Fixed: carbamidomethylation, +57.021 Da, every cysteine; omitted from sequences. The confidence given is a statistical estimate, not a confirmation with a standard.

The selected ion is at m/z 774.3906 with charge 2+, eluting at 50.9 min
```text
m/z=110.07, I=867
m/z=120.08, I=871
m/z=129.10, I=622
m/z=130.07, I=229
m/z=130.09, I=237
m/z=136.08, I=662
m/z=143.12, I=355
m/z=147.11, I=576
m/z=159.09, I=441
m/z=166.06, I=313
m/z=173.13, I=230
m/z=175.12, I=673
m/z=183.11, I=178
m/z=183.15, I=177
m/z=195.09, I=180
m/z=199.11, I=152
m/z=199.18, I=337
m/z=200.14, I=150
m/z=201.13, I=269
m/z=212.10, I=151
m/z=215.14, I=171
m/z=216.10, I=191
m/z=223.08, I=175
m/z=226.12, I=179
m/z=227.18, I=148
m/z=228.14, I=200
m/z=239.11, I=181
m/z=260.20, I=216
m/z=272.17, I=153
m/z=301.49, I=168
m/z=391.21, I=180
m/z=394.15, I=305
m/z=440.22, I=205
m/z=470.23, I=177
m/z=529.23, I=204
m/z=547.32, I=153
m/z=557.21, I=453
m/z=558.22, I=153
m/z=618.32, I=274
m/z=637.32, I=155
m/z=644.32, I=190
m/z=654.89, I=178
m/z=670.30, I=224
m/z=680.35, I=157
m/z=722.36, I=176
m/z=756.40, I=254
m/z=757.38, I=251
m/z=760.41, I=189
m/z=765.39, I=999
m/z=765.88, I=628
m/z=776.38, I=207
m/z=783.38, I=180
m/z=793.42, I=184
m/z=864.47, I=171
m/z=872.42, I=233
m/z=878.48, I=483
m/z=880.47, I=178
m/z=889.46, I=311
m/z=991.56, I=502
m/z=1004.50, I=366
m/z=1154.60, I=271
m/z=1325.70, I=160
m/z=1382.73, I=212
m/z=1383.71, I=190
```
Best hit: [Formyl]-HGGNYLLFNLSER
Conf.: 0.75
Next best: none
Labelled peaks: {"immonium H": 110.07, "immonium F": 120.08, "immonium Y": 136.08, "b1": 166.06, "int(LS-CO)": 173.13, "y1": 175.12, "int(LS-H2O)": 183.11, "a2": 195.09, "int(LL-CO)": 199.18, "int(NL-CO)": 200.14, "int(LS)": 201.13, "b2": 223.08, "int(LL)": 227.18, "int(NL)": 228.14, "b4": 394.15, "b5": 557.21, "y5": 618.32, "b6": 670.30, "y6": 765.39, "prec-NH3++": 765.88, "b7": 783.38, "y7": 878.48, "y8": 991.56, "y9": 1154.60, "y11": 1325.70, "y12": 1382.73}

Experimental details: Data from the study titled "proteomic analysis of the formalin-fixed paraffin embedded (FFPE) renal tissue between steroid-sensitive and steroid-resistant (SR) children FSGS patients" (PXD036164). Sample source (organism): Homo sapiens. The sample: material: kidney biopsy, formalin-fixed paraffin-embedded; clinical group: focal segmental glomerulosclerosis (children). Digested with trypsin. Data were collected with HCD fragmentation on Q Exactive HF.